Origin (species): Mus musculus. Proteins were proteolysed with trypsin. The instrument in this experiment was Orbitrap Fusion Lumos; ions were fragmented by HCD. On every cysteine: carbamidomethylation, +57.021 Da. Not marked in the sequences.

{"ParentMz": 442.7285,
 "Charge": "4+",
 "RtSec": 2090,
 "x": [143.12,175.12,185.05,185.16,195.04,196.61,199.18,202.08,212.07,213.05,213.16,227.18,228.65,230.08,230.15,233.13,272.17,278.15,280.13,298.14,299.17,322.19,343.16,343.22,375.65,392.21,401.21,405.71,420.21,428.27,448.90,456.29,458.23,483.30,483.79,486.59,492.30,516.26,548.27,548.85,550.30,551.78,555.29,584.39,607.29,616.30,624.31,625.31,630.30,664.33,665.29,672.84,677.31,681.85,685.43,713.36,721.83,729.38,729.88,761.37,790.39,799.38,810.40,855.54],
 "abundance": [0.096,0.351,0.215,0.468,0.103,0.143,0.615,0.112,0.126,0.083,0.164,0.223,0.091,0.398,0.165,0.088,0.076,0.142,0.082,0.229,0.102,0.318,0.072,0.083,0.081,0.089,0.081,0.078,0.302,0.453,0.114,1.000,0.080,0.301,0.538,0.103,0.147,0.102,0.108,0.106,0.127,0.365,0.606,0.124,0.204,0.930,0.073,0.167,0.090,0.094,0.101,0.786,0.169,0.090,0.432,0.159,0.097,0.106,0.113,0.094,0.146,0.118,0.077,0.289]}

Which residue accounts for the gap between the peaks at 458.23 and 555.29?
A gap of 97.06 fits proline (P), residue mass 97.05.

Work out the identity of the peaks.
616.30 (y11-H3PO4 2+) | 672.84 (y12-H3PO4 2+) | 555.29 (y5) | 185.16 (a2) | 551.78 (y10-H3PO4 2+) | 175.12 (y1) | 213.16 (b2) | 278.15 (y5 2+) | 729.88 (y13-H3PO4 2+ 13C) | 729.38 (y13-H3PO4 2+) | 516.26 (y9-H3PO4 2+) | 665.29 (y11 2+) | 721.83 (y12 2+) | 761.37 (y7-H3PO4) | 401.21 (y3) | 458.23 (y4) | 624.31 (y6-H3PO4)

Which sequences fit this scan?
1. VLLLEANRHS[+79.9663]PGPER	99%

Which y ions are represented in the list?
y1, y3, y4, y5, y11 and y12.

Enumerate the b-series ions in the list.
b2.

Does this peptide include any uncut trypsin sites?
1 altogether: after R8.